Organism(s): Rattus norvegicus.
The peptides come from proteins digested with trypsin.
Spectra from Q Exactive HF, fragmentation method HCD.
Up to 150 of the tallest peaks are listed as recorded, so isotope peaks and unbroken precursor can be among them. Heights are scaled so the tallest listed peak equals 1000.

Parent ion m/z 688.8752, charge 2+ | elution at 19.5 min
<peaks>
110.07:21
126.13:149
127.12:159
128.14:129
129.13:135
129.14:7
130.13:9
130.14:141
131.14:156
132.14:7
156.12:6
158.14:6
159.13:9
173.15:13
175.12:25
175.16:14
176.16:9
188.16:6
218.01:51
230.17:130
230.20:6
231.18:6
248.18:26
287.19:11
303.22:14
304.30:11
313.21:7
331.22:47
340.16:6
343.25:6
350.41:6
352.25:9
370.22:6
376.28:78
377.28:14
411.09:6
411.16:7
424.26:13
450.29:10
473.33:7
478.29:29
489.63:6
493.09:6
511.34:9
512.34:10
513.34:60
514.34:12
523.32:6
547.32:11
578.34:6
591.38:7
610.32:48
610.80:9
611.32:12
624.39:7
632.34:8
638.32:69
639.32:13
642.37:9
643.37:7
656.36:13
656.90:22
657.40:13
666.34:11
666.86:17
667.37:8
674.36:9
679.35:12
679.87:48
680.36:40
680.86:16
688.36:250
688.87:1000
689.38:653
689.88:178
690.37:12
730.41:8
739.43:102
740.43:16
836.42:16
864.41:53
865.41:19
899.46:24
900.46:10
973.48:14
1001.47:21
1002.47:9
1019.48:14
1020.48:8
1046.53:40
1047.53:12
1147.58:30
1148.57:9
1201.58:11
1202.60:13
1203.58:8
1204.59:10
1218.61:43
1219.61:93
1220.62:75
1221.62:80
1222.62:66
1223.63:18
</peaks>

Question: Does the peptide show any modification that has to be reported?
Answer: Yes, the peptide is modified: a TMT 6/10/11-plex tag on the N-terminus, carbamidomethylation on C3 and a TMT 6/10/11-plex tag on K7.

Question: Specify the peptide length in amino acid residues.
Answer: Residues: 7.

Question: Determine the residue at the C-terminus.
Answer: Lysine (K)

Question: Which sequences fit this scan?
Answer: (tmt)-TFC(cam)PEHK(tmt) - 0.99

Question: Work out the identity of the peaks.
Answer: p++ = 688.87 | p++ 13C = 689.38 | p++ 13C2 = 689.88 | reporter ion = 127.12 | reporter ion = 131.14 | reporter ion = 126.13 | reporter ion = 130.14 | reporter ion = 129.13 | cleaved tag = 230.17 | reporter ion = 128.14 | y4+ = 739.43 | y1+ = 376.28 | b3+ = 638.32 | y2+ = 513.34 | b5+ = 864.41 | p-H2O++ = 679.87 | a3+ = 610.32 | b1+ = 331.22 | y6+ = 1046.53 | b2+ = 478.29 | y5+ = 899.46 | imm H = 110.07 | b6+ = 1001.47 | a5+ = 836.42 | y4+ 13C = 740.43 | a1+ = 303.22 | y1+ 13C = 377.28 | b3+ 13C = 639.32 | y2+ 13C = 514.34 | y6+ 13C = 1047.53 | a3+ 13C = 611.32 | y5+ 13C = 900.46 | a2+ = 450.29 | y3+ = 642.37 | reporter ion = 130.13 | b6+ 13C = 1002.47 | reporter ion 13C = 132.14 | reporter ion = 129.14 | cleaved tag 13C = 231.18 | y4++ = 370.22